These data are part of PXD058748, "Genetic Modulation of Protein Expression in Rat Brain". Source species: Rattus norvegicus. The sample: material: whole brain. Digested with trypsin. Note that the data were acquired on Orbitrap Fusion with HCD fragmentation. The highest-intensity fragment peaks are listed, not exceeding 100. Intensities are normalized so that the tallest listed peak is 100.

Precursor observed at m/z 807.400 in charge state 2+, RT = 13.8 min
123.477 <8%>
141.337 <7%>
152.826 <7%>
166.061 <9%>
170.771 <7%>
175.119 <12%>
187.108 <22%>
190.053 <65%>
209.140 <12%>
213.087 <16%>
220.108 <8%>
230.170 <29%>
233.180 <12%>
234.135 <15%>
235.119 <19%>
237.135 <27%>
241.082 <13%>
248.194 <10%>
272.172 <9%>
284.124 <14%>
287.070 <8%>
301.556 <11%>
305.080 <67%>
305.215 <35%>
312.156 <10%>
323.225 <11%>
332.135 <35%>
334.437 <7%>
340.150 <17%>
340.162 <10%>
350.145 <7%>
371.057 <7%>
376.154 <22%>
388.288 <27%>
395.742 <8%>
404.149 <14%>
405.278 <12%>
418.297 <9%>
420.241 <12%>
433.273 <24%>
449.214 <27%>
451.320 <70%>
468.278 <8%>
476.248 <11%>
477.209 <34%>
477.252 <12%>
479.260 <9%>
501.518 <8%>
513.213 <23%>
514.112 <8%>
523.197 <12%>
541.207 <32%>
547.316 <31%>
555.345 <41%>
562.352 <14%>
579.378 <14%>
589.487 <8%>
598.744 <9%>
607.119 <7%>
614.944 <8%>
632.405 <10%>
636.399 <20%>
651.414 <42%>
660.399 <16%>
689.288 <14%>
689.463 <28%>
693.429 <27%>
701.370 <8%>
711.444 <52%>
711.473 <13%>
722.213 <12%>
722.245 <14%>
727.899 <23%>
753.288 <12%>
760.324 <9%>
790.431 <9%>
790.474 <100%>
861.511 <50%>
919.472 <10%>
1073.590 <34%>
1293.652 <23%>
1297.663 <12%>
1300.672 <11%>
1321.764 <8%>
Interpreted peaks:
451.32 y1
579.38 y2
636.40 y3
790.47 y5
861.51 y6
1073.59 y8
190.05 b1
305.08 b2
404.15 b3
541.21 b4
753.29 b6
562.35 y2-NH3
241.08 b2-CH4SO
287.07 b2-H2O
340.15 b3-CH4SO
477.21 b4-CH4SO
523.20 b4-H2O
689.29 b6-CH4SO
760.32 b7-CH4SO
376.15 a3
513.21 a4
284.12 internal PDA
340.16 internal PGGQ
350.15 internal HPD
449.21 internal DVHP
305.22 whole tag
Ranked matches: {"(ac)-M(ox)DVHPDAPGGQK(tmtpro)": "99%"}
Modifications: acetylation on the N-terminus, oxidation on M1 and a TMTpro tag on K12; Monoisotopic mass: 1612.7840 Da; Share of listed intensity explained: 46%; Species: Rattus norvegicus; Measured neutral mass: 1612.785 Da; Order taken from the database: P5-D6, P8-G9